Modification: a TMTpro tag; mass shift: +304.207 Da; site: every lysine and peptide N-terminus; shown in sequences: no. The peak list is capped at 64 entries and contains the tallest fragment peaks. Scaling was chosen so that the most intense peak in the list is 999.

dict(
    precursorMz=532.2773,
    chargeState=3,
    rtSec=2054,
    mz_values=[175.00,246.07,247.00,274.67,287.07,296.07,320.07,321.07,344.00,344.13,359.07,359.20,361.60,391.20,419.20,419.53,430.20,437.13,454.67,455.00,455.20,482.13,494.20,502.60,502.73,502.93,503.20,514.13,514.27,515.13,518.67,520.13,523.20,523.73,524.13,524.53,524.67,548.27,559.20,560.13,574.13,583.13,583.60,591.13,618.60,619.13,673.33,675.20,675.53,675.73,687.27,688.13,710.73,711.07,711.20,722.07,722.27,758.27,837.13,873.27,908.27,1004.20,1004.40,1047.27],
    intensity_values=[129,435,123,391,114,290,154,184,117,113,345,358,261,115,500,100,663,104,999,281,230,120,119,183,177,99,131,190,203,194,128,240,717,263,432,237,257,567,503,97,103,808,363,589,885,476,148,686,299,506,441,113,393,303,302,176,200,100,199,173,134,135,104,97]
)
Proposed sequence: NTAMDAQEALAR
Reliability: 99%
Theoretical neutral mass: 1593.8105 Da
Mass error: -0.3 ppm
Matched intensity: 50%
Cleavages seen: 11 of 11
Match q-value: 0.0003
From protein: Arginine/serine-rich coiled-coil protein 2 (RSRC2, Q7L4I2)
Location: 230-241
Protein's organism: Homo sapiens
Precursor neutral mass: 1593.810 Da
Order not shown by the fragments: none
Peak labels:
175.00,y1
246.07,y2
344.00,y6++
359.20,y3
391.20,a1
419.20,b1
430.20,y4
437.13,y8++
454.67,b6++
502.60,y9++
518.67,b7++
520.13,b2
559.20,y5
560.13,y5 isotope
574.13,b8-H2O++ or b3-NH3
583.13,b8++
591.13,b3
618.60,b9++
675.20,b10++
687.27,y6
688.13,y6 isotope
710.73,b11++
722.27,b4
758.27,y7
873.27,y8
908.27,b6
1004.40,y9

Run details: This one is from Homo sapiens. The sample: material: pluripotent stem cell chromatin; extract: anti-PCGF3+5 chromatin immunoprecipitation (RIME). The enzyme used for digestion was trypsin. Data were collected with CID fragmentation on Orbitrap Fusion Lumos. MS2 resolution: low (0.5 m/z tolerance).